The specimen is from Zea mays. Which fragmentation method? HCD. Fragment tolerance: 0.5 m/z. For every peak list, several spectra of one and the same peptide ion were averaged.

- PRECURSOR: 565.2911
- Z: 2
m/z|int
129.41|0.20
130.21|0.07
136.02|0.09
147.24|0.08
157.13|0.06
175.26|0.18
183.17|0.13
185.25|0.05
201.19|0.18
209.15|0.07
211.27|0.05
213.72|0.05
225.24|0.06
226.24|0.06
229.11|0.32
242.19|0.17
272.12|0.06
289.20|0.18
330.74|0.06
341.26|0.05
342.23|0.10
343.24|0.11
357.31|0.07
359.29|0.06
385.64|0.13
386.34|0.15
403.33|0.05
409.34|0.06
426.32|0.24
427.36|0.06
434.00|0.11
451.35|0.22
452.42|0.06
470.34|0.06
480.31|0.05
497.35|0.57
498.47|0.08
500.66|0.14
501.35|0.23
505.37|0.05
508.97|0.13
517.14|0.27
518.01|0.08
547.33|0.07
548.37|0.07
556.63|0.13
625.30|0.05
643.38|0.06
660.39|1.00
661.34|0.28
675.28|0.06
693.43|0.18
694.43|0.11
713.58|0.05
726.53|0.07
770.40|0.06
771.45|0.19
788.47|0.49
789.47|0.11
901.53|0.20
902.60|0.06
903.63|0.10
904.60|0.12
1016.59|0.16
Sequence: LDLQYAHNR
Confidence: almost certain, 99%
Annotated peaks: 660.39 is y5; 497.35 is y4; 788.47 is y6; 229.11 is b2; 661.34 is y5 M+1; 426.32 is y3; 451.35 is y7^2; 901.53 is y7; 771.45 is y6-17; 289.20 is y2; 175.26 is y1; 201.19 is a2; 1016.59 is y8; 556.63 is prec-18^2; 508.97 is y8^2; 789.47 is y6 M+1; 342.23 is b3; 136.02 is Imm-Y; 498.47 is y4 M+1; 902.60 is y7 M+1; 272.12 is y2-17; 643.38 is y5-17; 330.74 is y5^2; 470.34 is b4; 409.34 is y3-17; 157.13 is y1-18; 770.40 is y6-18; 427.36 is y3 M+1; 480.31 is y4-17; 211.27 is b2-18